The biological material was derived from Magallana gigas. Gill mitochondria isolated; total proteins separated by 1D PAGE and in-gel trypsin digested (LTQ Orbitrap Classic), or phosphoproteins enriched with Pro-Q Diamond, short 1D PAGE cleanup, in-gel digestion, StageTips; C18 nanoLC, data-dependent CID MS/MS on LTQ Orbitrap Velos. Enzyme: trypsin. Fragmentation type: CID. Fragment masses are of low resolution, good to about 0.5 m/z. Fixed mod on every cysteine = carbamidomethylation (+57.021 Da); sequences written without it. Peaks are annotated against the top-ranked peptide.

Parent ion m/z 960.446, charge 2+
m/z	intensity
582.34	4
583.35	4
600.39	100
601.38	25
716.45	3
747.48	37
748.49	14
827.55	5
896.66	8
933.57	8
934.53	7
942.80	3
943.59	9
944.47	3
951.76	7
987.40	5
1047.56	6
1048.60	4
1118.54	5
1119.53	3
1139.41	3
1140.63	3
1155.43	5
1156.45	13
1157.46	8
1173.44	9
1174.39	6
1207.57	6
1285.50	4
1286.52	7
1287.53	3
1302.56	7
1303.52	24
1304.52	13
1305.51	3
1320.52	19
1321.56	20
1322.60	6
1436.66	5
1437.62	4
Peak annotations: y5+ 600.39; y5+ 13C 601.38; y6+ 747.48; y6+ 13C 748.49; y15++ 896.66; y7+ 933.57; b10+ 987.40; y8+ 1047.56; y8+ 13C 1048.60; b11-H2O+ 1155.43; b11-NH3+ 1156.45; b11-NH3+ 13C 1157.46; b11+ 1173.44; b11+ 13C 1174.39; y9+ 1207.57; b12-H2O+ 1302.56; b12-NH3+ 1303.52; b12-NH3+ 13C 1304.52; b12+ 1320.52; y10+ 1321.56; y10+ 13C 1322.60; y11+ 1436.66; y11+ 13C 1437.62
Proposed peptide: GAGGLQDNCNWFPTNLR (confidence 0.99)
Modifications: only the fixed ones; Elemental formula: C82H122N26O26S; Theoretical neutral mass: 1918.8744 Da; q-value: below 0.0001; Observed mass: 1918.877 Da; Order taken from the database: G1-A2, G3-Q6, P13-R17